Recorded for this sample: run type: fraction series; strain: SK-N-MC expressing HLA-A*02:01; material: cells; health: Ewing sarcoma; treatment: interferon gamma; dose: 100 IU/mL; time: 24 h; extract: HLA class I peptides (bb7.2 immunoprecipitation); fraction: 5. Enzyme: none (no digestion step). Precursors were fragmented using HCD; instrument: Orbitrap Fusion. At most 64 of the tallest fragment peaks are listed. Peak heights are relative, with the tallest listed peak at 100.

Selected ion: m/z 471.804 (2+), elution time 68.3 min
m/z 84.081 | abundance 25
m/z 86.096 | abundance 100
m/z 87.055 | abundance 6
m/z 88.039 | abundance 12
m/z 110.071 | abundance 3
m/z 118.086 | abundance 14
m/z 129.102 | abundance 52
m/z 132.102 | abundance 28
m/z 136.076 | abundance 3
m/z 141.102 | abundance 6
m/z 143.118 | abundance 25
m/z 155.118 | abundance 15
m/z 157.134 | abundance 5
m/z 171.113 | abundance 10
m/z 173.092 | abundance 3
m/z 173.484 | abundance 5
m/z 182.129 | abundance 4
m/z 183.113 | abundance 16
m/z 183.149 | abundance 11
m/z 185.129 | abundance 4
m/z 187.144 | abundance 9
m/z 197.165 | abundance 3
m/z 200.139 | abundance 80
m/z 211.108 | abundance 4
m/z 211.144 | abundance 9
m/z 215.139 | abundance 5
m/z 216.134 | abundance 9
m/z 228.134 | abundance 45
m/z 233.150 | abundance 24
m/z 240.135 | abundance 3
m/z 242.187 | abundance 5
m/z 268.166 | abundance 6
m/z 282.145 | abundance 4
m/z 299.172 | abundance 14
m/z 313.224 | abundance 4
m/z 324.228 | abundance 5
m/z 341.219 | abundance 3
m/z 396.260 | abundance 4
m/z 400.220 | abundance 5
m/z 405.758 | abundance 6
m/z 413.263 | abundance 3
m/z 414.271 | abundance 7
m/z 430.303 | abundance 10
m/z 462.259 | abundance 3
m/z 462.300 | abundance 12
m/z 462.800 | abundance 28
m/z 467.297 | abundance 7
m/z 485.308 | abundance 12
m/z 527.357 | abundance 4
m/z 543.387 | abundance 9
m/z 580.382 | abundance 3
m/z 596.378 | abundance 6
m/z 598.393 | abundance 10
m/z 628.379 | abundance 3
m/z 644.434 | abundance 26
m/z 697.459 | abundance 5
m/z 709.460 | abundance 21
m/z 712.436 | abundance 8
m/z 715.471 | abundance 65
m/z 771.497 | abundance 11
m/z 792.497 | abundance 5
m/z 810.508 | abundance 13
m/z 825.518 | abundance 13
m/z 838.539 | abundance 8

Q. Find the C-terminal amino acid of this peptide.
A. V, valine.

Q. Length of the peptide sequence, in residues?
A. The peptide is 9 residues long.

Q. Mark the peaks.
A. 84.08 K-NH3 immonium | 86.10 L/I immonium | 87.06 a1 | 118.09 y1 | 157.13 int. LA-CO | 173.09 int. AT | 185.13 int. LA | 187.14 int. TI-CO | 200.14 a2 | 211.11 b2-NH3 | 215.14 int. TI | 228.13 b2 | 242.19 int. IK | 282.15 b3-NH3 | 299.17 b3 | 313.22 int. IKA | 400.22 b4 | 413.26 b8++ | 414.27 int. ATIK | 430.30 y4 | 462.80 precursor-H2O++ | 543.39 y5 | 644.43 y6 | 697.46 y7-H2O | 712.44 b7 | 715.47 y7 | 825.52 b8

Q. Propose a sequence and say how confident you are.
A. NLATIKALV [almost certain, 99%]

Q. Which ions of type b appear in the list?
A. b2, b3, b4, b7 and b8.

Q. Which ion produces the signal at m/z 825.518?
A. Peak at m/z 825.518, assigned b8: the first 8 residues (NLATIKAL), charge 1+.

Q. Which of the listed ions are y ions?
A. y1, y4, y5, y6 and y7.

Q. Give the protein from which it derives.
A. Prostaglandin E2 receptor EP3 subtype (PTGER3, P43115), residues 249 to 257.